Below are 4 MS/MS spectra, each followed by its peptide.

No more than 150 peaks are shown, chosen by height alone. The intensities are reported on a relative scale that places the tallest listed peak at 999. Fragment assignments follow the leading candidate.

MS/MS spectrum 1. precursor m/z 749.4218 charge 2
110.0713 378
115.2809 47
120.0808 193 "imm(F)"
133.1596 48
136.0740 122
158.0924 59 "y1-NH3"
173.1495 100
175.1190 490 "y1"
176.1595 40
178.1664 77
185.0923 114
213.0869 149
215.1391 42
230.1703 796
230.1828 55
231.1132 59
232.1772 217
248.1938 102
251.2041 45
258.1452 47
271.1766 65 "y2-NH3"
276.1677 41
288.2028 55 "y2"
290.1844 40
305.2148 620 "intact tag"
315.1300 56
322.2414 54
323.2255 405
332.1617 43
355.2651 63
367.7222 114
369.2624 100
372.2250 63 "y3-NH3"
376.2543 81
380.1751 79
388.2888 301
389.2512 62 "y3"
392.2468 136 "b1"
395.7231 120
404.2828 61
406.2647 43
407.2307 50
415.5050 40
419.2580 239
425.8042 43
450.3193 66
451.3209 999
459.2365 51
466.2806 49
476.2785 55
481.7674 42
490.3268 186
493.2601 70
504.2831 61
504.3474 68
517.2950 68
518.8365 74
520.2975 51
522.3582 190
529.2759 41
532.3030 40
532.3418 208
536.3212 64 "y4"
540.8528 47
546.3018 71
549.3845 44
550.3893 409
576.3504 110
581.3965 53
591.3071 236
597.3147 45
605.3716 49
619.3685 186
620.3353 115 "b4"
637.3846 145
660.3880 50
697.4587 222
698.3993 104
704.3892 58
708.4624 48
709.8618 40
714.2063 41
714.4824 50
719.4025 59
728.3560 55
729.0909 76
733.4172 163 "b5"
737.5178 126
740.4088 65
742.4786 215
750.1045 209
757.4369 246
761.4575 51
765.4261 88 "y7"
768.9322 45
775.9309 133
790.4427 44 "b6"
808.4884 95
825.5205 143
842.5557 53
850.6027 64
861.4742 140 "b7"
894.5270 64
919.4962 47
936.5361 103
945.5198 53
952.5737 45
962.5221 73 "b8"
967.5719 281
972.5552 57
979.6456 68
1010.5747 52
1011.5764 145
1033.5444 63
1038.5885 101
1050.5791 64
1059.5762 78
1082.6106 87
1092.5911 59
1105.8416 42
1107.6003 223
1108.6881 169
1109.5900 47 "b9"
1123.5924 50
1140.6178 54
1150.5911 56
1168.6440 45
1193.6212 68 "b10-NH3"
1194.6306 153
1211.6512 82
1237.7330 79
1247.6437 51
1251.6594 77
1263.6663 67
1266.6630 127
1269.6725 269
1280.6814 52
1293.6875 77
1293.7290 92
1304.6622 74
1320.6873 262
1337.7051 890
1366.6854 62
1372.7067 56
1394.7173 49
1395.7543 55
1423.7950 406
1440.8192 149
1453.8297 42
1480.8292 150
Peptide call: [TMTpro]-SGNGLGATFTLR
Conf.: probable
Alternatives: -
Intensity explained: 14%; Order not shown by the fragments: G2-G4

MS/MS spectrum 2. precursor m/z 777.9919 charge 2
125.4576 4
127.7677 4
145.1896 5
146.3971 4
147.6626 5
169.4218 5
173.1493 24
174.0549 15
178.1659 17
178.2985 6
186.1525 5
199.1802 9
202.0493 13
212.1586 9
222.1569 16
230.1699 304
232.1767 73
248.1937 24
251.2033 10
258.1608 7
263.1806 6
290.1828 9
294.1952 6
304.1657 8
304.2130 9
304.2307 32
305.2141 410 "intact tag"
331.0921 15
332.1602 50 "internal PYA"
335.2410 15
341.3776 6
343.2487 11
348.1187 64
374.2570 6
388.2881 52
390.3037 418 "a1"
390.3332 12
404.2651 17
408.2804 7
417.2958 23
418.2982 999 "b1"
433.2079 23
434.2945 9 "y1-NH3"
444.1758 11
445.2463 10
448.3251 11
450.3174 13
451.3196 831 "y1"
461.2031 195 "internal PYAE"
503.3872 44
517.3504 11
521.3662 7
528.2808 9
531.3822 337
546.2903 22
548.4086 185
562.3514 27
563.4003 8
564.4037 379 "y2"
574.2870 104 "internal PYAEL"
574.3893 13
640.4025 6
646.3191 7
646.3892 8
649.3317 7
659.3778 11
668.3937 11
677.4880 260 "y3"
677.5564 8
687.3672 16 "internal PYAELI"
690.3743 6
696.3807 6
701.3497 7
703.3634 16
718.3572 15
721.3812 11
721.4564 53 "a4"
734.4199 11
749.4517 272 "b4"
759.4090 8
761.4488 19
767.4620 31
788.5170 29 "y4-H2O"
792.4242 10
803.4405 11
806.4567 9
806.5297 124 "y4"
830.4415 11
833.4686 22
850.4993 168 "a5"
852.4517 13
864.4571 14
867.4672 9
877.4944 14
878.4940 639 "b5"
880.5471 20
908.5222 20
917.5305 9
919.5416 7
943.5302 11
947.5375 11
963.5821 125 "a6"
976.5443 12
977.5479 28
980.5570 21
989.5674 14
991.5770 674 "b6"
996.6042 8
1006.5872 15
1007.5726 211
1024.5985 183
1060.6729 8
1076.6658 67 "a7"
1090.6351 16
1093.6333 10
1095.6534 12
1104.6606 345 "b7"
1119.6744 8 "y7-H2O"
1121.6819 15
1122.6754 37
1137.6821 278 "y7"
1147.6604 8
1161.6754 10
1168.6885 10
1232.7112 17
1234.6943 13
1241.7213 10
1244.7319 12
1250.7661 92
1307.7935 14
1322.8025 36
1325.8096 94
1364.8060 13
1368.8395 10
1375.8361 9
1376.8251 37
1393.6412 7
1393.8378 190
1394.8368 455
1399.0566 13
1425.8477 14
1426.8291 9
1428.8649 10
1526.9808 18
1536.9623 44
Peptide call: [TMTpro]-LPYAELIK[TMTpro]
Conf.: probable
Alternatives: -
Intensity explained: 64%; Order not shown by the fragments: P2-A4

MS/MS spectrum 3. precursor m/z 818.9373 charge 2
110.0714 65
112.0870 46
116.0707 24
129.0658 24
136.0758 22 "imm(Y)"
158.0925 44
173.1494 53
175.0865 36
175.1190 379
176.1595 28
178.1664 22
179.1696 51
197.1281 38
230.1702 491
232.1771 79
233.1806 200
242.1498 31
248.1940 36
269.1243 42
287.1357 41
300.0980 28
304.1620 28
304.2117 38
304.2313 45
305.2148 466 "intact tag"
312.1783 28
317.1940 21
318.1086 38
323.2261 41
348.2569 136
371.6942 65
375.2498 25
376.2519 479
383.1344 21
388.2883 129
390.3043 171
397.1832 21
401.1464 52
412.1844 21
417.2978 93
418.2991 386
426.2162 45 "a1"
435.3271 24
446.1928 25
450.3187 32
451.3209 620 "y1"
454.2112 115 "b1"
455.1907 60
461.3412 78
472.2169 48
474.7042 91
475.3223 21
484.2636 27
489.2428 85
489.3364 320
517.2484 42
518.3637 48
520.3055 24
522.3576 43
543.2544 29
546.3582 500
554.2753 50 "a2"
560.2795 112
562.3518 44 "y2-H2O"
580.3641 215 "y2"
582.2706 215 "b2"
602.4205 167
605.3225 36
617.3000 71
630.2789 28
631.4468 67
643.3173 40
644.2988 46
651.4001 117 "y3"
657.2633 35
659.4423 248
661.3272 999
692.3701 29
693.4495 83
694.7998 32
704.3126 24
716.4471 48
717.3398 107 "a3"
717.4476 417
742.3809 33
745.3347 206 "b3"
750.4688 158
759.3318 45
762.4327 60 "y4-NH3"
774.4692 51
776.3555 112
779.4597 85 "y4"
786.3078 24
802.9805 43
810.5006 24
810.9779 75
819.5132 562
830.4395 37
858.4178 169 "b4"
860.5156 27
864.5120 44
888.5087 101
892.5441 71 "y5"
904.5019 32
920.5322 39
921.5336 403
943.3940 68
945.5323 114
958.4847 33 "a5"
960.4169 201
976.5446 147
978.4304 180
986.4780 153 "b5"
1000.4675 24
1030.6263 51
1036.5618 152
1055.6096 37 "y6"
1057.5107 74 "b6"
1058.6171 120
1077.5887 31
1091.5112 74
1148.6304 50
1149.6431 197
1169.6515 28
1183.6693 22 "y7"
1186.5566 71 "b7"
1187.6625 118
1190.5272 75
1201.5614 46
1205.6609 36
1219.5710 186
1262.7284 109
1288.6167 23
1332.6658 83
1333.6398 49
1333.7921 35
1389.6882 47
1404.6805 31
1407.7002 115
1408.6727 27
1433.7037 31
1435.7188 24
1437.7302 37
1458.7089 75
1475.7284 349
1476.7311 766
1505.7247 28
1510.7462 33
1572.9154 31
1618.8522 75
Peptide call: [+304.2071]-C[+45.9877]QYLQAEK[+304.2071]
Conf.: probable
Alternatives: -

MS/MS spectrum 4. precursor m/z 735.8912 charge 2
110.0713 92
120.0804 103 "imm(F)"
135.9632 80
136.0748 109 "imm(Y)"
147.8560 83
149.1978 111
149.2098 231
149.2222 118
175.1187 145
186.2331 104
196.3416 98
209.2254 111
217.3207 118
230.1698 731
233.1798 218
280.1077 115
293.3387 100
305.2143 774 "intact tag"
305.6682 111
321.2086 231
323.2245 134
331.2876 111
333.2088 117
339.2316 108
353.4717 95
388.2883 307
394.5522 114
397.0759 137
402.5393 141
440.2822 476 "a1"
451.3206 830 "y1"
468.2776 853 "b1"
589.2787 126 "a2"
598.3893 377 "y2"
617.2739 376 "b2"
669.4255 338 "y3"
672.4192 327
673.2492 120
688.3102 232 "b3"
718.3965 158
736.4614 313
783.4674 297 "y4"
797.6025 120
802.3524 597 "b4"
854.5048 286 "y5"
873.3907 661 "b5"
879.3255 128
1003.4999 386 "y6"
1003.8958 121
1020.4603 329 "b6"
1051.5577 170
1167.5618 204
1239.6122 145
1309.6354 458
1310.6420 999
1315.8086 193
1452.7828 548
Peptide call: [+304.2071]-YC[+45.9877]ANAFK[+304.2071]
Conf.: probable
Alternatives: -

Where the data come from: Species: Mus musculus. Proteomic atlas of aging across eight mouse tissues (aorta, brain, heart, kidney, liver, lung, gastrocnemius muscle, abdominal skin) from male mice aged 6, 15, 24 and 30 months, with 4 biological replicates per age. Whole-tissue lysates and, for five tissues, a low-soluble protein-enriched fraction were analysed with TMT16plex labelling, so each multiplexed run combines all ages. Enzyme: trypsin. Instrument used: Orbitrap Fusion Lumos.